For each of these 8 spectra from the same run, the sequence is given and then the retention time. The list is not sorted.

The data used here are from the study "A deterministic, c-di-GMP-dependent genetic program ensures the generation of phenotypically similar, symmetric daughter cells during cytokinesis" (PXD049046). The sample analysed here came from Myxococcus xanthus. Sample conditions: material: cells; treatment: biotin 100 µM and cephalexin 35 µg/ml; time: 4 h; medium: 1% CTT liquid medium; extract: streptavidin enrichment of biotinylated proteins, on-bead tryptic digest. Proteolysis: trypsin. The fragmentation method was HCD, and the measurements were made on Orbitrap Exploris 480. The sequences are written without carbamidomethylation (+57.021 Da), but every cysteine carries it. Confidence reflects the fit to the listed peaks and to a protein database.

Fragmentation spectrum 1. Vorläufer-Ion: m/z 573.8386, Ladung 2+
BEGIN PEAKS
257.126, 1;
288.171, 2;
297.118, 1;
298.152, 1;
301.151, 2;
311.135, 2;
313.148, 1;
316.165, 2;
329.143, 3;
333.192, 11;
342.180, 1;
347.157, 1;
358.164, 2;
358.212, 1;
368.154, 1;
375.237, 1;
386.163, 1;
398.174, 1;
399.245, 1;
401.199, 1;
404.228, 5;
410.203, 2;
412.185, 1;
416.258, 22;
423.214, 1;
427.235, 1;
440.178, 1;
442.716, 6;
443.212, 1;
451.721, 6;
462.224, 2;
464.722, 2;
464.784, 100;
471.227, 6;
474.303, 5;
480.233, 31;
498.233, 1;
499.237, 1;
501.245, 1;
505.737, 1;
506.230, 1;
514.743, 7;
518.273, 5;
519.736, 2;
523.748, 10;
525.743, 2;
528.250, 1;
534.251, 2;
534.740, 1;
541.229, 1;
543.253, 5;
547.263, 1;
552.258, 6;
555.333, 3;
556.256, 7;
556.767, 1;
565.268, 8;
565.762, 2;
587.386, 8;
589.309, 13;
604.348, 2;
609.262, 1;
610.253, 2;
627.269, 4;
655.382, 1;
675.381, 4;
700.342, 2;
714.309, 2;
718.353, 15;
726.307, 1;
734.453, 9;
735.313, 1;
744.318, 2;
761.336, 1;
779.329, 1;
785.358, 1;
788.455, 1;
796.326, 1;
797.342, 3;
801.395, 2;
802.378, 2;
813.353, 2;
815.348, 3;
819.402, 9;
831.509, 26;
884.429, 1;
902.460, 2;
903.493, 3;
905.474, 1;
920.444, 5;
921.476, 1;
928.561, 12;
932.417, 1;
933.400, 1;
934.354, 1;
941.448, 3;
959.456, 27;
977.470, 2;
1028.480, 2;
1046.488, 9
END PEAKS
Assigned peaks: 375.237: y3 | 474.303: y4 | 587.386: y5 | 734.453: y6 | 831.509: y7 | 416.258: y7 2+ | 928.561: y8 | 464.784: y8 2+ | 316.165: b3 | 358.212: y3-NH3 | 298.152: b3-H2O | 288.171: a3 | 342.180: internal PPF | 655.382: internal PPFIVT
Top candidate: FAPPFIVTVR (99%)
Elution time: 30.5 minutes

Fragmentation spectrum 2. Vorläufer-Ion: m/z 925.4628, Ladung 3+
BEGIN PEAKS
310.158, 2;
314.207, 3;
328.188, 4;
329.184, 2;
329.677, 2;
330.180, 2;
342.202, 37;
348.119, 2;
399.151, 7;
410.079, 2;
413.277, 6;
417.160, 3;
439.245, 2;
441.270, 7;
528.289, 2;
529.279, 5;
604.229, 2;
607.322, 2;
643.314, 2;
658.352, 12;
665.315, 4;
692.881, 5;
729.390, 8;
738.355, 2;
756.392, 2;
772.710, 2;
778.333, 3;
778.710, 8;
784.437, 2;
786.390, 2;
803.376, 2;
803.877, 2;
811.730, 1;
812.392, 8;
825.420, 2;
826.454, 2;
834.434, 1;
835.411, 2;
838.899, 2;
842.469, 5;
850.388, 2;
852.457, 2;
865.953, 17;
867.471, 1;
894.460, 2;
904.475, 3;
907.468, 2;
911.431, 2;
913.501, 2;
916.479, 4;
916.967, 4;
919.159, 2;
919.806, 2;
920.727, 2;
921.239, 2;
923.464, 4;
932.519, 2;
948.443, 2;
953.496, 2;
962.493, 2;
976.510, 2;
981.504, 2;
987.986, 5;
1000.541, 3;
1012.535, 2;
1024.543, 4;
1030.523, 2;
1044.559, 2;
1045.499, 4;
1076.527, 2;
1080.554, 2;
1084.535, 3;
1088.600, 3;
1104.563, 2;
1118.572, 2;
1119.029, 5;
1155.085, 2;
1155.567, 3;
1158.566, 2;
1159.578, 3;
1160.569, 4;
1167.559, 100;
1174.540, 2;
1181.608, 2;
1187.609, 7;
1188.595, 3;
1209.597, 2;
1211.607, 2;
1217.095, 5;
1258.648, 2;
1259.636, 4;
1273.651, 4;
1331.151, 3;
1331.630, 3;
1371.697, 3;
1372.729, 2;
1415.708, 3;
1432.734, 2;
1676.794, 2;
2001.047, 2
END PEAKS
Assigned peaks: 658.352: y6 | 329.677: y6 2+ | 729.390: y7 | 842.469: y8 | 913.501: y9 | 1000.541: y10 | 1160.569: y11 | 1259.636: y12 | 865.953: y16 2+ | 923.464: y17 2+ | 987.986: y18 2+ | 1045.499: y19 2+ | 1119.029: y20 2+ | 1167.559: y21 2+ | 1217.095: y22 2+ | 811.730: y22 3+ | 1331.151: y24 2+ | 342.202: b3 | 441.270: b4 | 1158.566: y21-H2O 2+ | 314.207: a3 | 413.277: a4 | 328.188: internal DIV
Top candidate: IDIVPFDEDPARFVCSALAPAEVSR (99%)
Elution time: 37.4 minutes

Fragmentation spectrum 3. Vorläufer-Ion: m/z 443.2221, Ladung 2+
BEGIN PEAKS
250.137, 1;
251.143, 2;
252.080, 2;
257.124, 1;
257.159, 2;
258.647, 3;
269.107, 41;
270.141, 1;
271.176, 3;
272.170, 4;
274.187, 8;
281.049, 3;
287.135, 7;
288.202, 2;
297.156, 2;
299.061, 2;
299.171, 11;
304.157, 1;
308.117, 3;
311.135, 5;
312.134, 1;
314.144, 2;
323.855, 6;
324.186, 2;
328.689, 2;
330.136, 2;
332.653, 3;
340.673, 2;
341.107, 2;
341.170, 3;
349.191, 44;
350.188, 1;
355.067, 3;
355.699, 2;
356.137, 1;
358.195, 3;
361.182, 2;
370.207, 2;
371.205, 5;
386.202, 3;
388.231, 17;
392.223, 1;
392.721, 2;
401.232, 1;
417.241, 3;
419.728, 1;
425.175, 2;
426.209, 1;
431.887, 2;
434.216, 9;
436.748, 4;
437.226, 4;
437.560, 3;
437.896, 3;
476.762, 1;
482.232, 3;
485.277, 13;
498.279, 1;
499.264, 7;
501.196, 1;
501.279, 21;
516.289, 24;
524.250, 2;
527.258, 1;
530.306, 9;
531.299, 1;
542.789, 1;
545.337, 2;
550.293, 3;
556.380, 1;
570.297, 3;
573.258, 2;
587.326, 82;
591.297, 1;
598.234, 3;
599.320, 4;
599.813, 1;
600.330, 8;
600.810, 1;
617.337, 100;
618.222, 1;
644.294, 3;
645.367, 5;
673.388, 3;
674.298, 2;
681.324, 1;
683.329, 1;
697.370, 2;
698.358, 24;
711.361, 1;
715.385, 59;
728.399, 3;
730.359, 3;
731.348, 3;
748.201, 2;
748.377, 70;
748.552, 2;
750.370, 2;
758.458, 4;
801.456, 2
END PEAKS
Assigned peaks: 288.202: y2 | 530.306: y5 | 617.337: y6 | 748.377: y7 | 269.107: b2 | 356.137: b3 | 598.234: b6 | 271.176: y2-NH3 | 599.320: y6-H2O | 730.359: y7-H2O | 731.348: y7-NH3 | 434.216: p-H2O 2+
Top candidate: HMSGGQLR (98%)
Looks chimeric with: GLQAQNVR (2+), giving 274.187: y2 | 299.171: b3 | 370.207: b4 | 388.231: y3 | 516.289: y4 | 587.326: y5 | 715.385: y6
Elution time: 9.0 minutes

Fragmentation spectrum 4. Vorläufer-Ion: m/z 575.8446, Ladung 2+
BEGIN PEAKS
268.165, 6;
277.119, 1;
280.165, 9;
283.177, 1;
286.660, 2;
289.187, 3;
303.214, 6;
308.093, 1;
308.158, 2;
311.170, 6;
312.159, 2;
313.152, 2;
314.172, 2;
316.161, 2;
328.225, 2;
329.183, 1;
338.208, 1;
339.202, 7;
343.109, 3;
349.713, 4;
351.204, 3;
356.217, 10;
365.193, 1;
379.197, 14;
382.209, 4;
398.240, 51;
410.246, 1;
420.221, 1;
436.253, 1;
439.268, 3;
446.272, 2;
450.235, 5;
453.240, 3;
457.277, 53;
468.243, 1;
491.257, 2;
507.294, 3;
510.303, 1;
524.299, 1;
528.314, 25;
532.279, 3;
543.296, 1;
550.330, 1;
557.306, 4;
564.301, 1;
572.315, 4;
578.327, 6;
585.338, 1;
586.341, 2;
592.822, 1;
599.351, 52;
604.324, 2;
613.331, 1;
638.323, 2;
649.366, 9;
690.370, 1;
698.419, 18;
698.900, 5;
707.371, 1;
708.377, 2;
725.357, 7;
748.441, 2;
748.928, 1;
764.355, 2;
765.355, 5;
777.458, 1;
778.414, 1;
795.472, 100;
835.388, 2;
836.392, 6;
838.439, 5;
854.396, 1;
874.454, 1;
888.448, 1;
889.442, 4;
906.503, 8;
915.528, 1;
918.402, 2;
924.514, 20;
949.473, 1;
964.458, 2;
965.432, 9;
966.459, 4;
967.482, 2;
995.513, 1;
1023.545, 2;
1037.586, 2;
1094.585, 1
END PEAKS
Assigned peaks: 289.187: y3 | 457.277: y5 | 528.314: y6 | 599.351: y7 | 698.419: y8 | 349.713: y8 2+ | 795.472: y9 | 398.240: y9 2+ | 924.514: y10 | 356.217: b3 | 906.503: y10-H2O | 510.303: y11-H2O 2+ | 338.208: b3-H2O | 915.528: b10-H2O | 328.225: a3 | 268.165: internal PVA | 311.170: internal AAPA | 339.202: internal PVAA | 436.253: internal PVAAP | 507.294: internal PVAAPA
Top candidate: LLEPVAAPAAAK (99%)
Elution time: 17.5 minutes

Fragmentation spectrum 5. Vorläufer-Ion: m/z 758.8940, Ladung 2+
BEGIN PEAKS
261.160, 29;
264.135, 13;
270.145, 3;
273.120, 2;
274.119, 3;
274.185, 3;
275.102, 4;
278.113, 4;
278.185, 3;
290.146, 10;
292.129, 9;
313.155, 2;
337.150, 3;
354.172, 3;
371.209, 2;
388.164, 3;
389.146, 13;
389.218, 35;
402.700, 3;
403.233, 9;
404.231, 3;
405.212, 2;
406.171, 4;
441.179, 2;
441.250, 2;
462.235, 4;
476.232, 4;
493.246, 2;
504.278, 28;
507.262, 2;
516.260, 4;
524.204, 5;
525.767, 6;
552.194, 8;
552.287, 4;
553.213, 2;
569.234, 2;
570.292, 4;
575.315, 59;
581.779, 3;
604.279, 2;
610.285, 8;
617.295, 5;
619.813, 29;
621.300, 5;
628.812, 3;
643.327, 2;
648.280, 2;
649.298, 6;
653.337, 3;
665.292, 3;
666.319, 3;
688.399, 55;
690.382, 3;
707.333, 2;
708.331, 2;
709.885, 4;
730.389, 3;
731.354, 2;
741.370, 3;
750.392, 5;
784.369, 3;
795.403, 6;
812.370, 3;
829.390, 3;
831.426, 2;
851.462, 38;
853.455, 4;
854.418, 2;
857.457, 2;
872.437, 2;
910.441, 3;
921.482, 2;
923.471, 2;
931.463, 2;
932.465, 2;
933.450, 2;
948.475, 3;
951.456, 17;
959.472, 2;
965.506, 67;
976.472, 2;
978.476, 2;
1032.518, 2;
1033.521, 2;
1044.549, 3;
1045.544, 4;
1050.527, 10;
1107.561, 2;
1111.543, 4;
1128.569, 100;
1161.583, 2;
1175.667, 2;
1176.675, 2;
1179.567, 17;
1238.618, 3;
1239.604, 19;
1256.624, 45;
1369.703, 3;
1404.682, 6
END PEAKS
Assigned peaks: 290.146: y2 | 403.233: y3 | 504.278: y4 | 575.315: y5 | 688.399: y6 | 851.462: y7 | 965.506: y8 | 1128.569: y9 | 1256.624: y10 | 628.812: y10 2+ | 1369.703: y11 | 261.160: b2 | 389.218: b3 | 552.287: b4 | 666.319: b5 | 829.390: b6 | 273.120: y2-NH3 | 948.475: y8-NH3 | 1111.543: y9-NH3 | 1238.618: y10-H2O | 1239.604: y10-NH3 | 619.813: y10-H2O 2+ | 371.209: b3-H2O | 649.298: b5-NH3 | 812.370: b6-NH3 | 264.135: internal QY-CO | 278.113: internal YN | 292.129: internal QY | 405.212: internal LQY | 406.171: internal QYN | 441.179: internal YNY | 462.235: internal NYLA | 569.234: internal QYNY
Top candidate: FLQYNYLATIDR (99%)
Elution time: 28.9 minutes

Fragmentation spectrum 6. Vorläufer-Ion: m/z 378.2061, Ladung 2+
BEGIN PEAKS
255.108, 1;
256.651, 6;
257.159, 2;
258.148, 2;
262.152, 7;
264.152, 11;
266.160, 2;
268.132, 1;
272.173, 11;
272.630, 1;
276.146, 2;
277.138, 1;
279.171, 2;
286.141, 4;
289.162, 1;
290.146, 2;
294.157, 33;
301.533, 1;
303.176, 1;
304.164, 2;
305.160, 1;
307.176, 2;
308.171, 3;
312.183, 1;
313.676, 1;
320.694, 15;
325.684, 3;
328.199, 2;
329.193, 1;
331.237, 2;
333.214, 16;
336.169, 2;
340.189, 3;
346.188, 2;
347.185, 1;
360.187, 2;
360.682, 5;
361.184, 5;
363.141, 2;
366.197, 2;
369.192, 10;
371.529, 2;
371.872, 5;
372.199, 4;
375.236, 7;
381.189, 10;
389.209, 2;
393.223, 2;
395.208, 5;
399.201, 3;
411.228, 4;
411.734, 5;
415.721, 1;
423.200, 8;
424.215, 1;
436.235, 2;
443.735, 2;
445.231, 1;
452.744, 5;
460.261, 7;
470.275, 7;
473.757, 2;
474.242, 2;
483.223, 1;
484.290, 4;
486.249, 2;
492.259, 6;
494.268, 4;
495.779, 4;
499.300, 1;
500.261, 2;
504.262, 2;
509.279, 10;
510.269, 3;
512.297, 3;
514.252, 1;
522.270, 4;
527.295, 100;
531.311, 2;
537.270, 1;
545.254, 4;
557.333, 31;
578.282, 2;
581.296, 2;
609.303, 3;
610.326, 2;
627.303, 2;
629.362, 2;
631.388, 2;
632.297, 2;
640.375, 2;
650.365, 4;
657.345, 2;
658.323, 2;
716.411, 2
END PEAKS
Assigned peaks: 333.214: y3 | 470.275: y4 | 527.295: y5 | 264.152: y5 2+ | 640.375: y6 | 320.694: y6 2+ | 286.141: b3 | 423.200: b4 | 522.270: b5 | 609.303: b6 | 510.269: y5-NH3 | 312.183: y6-NH3 2+ | 268.132: b3-H2O | 504.262: b5-H2O | 258.148: a3 | 395.208: a4 | 294.157: internal GHV | 308.171: internal IGH | 381.189: internal GHVS
Top candidate: DIGHVSK (99%)
Elution time: 8.1 minutes

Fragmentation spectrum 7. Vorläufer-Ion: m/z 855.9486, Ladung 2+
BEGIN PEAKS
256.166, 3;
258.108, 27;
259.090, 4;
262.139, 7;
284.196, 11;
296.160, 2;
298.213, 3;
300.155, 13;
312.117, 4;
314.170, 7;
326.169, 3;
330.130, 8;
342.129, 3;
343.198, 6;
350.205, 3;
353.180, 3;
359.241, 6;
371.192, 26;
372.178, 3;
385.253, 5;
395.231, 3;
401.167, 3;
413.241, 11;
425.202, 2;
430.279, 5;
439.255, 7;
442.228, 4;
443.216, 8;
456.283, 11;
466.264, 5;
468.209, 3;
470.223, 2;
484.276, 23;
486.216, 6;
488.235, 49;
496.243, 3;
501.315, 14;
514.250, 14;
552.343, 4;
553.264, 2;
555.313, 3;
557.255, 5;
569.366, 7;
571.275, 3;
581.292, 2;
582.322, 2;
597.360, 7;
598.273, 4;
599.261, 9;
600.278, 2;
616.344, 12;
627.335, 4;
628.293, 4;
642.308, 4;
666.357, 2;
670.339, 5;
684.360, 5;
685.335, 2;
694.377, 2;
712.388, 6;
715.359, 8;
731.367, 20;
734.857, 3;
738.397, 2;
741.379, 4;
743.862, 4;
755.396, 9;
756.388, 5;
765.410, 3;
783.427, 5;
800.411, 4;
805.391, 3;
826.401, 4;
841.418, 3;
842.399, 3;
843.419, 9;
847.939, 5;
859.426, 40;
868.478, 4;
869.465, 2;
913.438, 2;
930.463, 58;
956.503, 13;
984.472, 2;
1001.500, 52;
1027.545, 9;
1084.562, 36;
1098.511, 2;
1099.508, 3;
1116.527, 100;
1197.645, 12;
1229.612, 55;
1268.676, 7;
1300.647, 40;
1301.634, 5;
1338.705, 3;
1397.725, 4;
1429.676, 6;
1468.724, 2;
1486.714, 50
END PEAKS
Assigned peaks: 262.139: y2 | 488.235: y4 | 715.359: y6 | 843.419: y7 | 956.503: y8 | 1027.545: y9 | 1084.562: y10 | 1197.645: y11 | 1268.676: y12 | 1397.725: y13 | 314.170: b3 | 443.216: b4 | 514.250: b5 | 627.335: b6 | 684.360: b7 | 755.396: b8 | 868.478: b9 | 470.223: y4-H2O | 599.261: y5-NH3 | 826.401: y7-NH3 | 296.160: b3-H2O | 425.202: b4-H2O | 496.243: b5-H2O | 312.117: internal EEA-H2O | 330.130: internal EEA | 342.129: internal PED | 371.192: internal EALG | 372.178: internal LEE
Top candidate: ALEEALGALQVQPEDK (99%)
Looks chimeric with: LIGEALDAAQDDAALAR (2+), giving 284.196: b3 | 359.241: y3 | 413.241: b4 | 430.279: y4 | 484.276: b5 | 501.315: y5 | 597.360: b6 | 616.344: y6 | 712.388: b7 | 731.367: y7 | 783.427: b8 | 859.426: y8 | 930.463: y9 | 1001.500: y10 | 1116.527: y11 | 1229.612: y12 | 1300.647: y13 | 1486.714: y15
Elution time: 25.2 minutes

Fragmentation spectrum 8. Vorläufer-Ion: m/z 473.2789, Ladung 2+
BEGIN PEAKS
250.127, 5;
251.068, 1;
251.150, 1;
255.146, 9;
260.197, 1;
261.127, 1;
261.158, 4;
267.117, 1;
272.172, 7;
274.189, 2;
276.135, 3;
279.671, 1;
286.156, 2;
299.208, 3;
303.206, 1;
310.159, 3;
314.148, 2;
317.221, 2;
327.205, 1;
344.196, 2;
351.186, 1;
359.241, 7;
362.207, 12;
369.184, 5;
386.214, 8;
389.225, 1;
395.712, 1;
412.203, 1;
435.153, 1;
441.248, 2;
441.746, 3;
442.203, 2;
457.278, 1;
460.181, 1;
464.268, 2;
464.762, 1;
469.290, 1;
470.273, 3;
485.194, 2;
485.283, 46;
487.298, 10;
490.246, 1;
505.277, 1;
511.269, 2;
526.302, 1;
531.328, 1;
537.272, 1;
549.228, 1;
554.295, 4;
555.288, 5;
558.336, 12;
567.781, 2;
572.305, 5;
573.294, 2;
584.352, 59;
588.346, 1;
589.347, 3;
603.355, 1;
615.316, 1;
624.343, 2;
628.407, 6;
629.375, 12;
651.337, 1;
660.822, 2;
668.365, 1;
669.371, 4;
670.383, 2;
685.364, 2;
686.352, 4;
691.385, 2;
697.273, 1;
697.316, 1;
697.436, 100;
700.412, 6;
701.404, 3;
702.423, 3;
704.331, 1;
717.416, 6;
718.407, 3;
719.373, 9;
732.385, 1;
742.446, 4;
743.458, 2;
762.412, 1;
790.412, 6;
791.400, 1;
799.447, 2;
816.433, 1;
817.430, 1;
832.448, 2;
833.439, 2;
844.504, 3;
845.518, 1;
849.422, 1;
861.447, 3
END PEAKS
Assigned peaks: 272.172: y2 | 386.214: y3 | 485.283: y4 | 584.352: y5 | 697.436: y6 | 844.504: y7 | 362.207: b3 | 255.146: y2-NH3 | 344.196: b3-H2O | 464.762: p-NH3 2+ | 261.158: internal FL
Top candidate: TFLVVNPR (99%)
Looks chimeric with: KIDGASFAAAQLAR (3+), giving 359.241: y3 | 487.298: y4 | 558.336: y5 | 572.305: b6 | 629.375: y6 | 700.412: y7 | 719.373: b7 | 790.412: b8 | 861.447: b9
Elution time: 20.7 minutes